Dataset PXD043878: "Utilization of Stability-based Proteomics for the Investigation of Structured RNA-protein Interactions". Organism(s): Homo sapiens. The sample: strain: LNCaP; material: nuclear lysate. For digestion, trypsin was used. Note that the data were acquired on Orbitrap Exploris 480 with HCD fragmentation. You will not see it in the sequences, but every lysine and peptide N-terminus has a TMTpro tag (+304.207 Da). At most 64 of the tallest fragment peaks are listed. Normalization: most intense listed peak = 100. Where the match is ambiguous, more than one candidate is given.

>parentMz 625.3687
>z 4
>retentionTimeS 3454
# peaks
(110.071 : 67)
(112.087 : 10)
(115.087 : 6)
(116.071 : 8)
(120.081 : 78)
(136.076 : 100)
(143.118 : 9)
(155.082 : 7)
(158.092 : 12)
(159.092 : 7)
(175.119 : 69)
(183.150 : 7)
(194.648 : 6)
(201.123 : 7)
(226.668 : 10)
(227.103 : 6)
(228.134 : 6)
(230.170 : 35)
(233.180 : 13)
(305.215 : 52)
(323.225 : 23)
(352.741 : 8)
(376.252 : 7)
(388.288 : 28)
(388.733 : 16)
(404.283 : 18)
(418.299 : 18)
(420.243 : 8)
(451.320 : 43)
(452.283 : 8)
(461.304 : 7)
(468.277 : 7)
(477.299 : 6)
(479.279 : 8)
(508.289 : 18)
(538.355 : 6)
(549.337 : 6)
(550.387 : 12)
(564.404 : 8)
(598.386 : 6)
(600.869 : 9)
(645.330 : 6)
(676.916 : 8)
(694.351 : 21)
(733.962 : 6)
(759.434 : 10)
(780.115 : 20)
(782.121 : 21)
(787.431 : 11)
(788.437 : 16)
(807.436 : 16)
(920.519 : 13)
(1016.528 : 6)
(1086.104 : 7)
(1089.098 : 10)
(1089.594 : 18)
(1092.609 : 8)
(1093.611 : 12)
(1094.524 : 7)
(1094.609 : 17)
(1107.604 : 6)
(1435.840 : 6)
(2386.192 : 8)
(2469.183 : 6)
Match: SRLDQELKLIGEYGLR, probability 0.90
PTMs: only the fixed ones
Formula: C99[13C]14H190N26[15N]4O32
Error: -2.3 ppm
Intensity explained: 34%
From protein: Small ribosomal subunit protein uS4 (RPS9, P46781)
Protein positions: 23-38
Order not shown by the fragments: S1-D4, Q5-L7, G11-E12, Y13-L15
Fragment ions:
136.076: imm(Y)
175.119: y1
305.215: intact tag
694.351: y6
508.289: y4
807.436: y7
388.733: b4^2+
920.519: y8
158.092: y1-NH3
112.087: imm(R-NH3)
759.434: b4-NH3
676.916: y9^2+
1016.528: b6-NH3